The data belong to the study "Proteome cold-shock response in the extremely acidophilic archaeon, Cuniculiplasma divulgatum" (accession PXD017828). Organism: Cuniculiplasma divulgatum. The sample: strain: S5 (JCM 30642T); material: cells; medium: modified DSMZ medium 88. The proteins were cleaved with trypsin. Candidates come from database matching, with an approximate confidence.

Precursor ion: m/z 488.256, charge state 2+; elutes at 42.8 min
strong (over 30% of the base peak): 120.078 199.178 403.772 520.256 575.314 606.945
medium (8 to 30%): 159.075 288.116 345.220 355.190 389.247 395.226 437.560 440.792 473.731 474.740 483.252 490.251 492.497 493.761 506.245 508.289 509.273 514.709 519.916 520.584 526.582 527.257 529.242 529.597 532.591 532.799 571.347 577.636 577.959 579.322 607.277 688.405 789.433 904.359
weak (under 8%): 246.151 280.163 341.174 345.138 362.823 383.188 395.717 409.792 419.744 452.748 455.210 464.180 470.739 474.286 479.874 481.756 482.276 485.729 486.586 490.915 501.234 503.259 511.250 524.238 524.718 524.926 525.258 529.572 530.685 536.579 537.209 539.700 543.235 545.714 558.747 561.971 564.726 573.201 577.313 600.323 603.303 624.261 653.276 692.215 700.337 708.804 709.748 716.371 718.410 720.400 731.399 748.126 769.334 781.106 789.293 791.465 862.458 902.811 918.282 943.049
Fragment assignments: 575.31 [y5], 688.41 [y6], 789.43 [y7], 288.12 [b3], 389.25 [y3], 159.08 [a2], 395.23 [y7^2], 383.19 [b4-H2O]
Candidates, best first:
1. GETIADTIR | 0.95
Modified residues: none | Elemental formula: C40H70N12O16 | Monoisotopic mass: 974.5033 Da | Bond coverage: 4 of 8 | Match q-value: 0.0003 | Source protein: Aspartate carbamoyltransferase (pyrB, A0A1N5UUH5) | Protein positions: 86-94 | Species: Cuniculiplasma divulgatum | Measured neutral mass: 974.497 Da | Residues the ladder does not order: G1-E2, A5-D6, T7-R9